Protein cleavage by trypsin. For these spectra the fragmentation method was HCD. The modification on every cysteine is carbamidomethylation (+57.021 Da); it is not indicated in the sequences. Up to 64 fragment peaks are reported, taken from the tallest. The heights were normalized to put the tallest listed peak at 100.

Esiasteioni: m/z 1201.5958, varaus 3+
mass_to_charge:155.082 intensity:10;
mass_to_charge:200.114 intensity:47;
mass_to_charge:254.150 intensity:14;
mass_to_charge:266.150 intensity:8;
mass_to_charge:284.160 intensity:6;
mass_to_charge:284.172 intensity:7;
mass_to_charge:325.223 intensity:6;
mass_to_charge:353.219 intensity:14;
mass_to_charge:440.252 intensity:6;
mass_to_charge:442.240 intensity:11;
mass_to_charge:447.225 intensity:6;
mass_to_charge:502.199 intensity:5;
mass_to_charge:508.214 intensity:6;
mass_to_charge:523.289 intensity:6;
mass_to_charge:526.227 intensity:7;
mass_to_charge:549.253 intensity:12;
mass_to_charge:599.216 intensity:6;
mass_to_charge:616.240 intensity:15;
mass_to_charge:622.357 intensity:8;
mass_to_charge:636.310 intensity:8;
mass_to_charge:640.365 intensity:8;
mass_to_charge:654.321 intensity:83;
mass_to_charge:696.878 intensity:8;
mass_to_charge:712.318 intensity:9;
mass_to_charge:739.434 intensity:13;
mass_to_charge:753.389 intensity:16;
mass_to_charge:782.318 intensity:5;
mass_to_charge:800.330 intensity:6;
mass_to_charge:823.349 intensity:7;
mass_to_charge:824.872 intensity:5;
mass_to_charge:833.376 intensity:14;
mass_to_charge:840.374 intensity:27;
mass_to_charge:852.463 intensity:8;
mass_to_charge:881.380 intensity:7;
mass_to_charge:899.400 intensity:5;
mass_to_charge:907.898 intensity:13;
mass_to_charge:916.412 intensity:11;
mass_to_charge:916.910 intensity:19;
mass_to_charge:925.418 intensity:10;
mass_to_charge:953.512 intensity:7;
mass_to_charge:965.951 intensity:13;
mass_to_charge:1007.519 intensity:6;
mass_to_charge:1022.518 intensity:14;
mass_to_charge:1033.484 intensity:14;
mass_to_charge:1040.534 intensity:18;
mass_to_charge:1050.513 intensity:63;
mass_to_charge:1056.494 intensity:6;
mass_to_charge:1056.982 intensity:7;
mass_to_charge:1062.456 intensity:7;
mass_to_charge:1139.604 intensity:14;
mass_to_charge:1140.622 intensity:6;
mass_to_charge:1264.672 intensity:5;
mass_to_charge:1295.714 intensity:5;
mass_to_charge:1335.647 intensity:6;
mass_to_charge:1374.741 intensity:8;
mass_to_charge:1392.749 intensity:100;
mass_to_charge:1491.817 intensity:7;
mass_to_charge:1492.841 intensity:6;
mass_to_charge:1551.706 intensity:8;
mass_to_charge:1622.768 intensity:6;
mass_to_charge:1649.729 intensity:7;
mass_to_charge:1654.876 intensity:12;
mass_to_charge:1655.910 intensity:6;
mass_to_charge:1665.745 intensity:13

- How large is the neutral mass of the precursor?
  3601.766 Da, calculated as (m/z − 1.00728) × 3.

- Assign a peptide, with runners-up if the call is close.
  (carb)-RPHDYQPLPGMSENPSVYVPGVVSTVVPDSAHK (near certain, 99%)

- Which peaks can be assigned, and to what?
  155.08	int(PG)
200.11	b(1)
254.15	int(VPG)
266.15	int(PSV-H2O)
284.16	int(PSV)
284.17	y(2)
353.22	int(VPGV)
440.25	int(PGVVS)
442.24	y(4)
447.23	int(PSVY)
502.20	int(PGMSE)
508.21	int(PDSAH)
549.25	b(4)
616.24	int(PGMSEN)
636.31	y(6)-H2O
654.32	y(6)
696.88	y(14)^2
712.32	b(5)
753.39	y(7)
823.35	b(6)-NH3
833.38	b(14)^2
840.37	b(6)
852.46	y(8)
916.41	b(16)-H2O^2
916.91	b(16)-NH3^2
925.42	b(16)^2
953.51	y(9)
965.95	b(17)-H2O^2
1022.52	y(10)-H2O
1033.48	b(8)-NH3
1040.53	y(10)
1050.51	b(8)
1056.49	b(18)^2
1139.60	y(11)
1374.74	y(14)-H2O
1392.75	y(14)
1491.82	y(15)
1551.71	b(13)
1654.88	y(16)
1665.75	b(14)

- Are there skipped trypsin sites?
  None were missed.

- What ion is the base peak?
  m/z: 1392.749 | Ion: y(14) | Description: the last 14 residues (PGVVSTVVPDSAHK), charge 1+

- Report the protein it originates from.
  Splicing factor U2AF 65 kDa subunit (U2AF2, P26368), residues 228 to 260.

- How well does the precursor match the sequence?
  The deviation from the calculated m/z of 1201.5947 is +0.9 ppm.